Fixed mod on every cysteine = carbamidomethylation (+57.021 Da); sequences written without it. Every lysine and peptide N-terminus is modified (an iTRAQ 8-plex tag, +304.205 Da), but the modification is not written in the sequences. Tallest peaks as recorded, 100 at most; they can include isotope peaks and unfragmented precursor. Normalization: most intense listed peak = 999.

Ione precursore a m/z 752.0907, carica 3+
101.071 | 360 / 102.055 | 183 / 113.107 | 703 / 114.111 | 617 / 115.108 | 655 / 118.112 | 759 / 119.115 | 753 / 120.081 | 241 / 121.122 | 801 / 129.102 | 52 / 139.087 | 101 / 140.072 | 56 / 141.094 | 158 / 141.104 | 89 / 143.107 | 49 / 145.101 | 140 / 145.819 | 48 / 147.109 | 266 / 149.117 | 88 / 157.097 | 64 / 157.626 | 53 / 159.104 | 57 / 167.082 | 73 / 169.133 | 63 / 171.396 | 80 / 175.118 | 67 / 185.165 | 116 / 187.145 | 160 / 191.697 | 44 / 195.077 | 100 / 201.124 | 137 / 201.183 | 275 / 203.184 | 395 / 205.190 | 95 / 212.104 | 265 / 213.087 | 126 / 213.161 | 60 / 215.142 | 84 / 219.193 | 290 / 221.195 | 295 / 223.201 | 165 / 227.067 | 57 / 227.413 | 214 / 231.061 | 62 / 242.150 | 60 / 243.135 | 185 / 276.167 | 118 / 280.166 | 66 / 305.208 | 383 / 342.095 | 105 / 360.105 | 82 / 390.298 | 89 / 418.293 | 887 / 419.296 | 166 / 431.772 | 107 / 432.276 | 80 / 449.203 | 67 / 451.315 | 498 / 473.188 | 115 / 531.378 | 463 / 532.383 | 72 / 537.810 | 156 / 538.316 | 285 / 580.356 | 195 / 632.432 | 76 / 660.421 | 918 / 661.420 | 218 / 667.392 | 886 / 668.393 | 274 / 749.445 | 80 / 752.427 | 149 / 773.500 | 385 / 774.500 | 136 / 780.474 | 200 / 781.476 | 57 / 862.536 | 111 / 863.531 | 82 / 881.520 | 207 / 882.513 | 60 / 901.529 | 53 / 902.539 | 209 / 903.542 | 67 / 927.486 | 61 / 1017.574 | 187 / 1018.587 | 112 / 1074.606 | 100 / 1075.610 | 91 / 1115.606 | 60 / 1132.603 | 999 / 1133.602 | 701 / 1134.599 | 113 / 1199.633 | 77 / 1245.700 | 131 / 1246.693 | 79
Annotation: 451.315 is y1, 580.356 is y2, 667.392 is y3, 780.474 is y4, 881.520 is y5, 418.293 is b1, 531.378 is b2, 660.421 is b3, 773.500 is b4, 902.539 is b5, 1017.574 is b6, 1132.603 is b7, 1245.700 is b8, 390.298 is a1, 632.432 is a3, 201.124 is IS internal, 231.061 is DD internal, 242.150 is IQ internal, 473.188 is LEDD internal, 101.071 is Q immonium, 102.055 is E immonium, 113.107 is reporter ion, 114.111 is reporter ion, 115.108 is reporter ion, 118.112 is reporter ion, 119.115 is reporter ion, 121.122 is reporter ion, 419.296 is b1+i, 532.383 is b2+i, 661.420 is b3+i, 668.393 is y3+i, 774.500 is b4+i, 781.476 is y4+i, 903.542 is b5+i, 1018.587 is b6+i, 1133.602 is b7+i, 1134.599 is b7+2i, 1246.693 is b8+i
Rank 1: ILELEDDIQTISEK
Estimated confidence: firm, 99%
Mods: only the fixed ones; Mass error: -2.8 ppm; Cleavages seen: 13 of 13; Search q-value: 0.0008; Protein match: Calcium-binding and coiled-coil domain-containing protein 1 (CALCOCO1, A0A452EX36); Position in protein: 230-243

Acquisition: Origin (species): Capra hircus. The sample: strain: Anhui white goat; material: ovary; itraq mix: prepubertal and pubertal ovaries. The digest was prepared with trypsin. The data come from Q Exactive HF.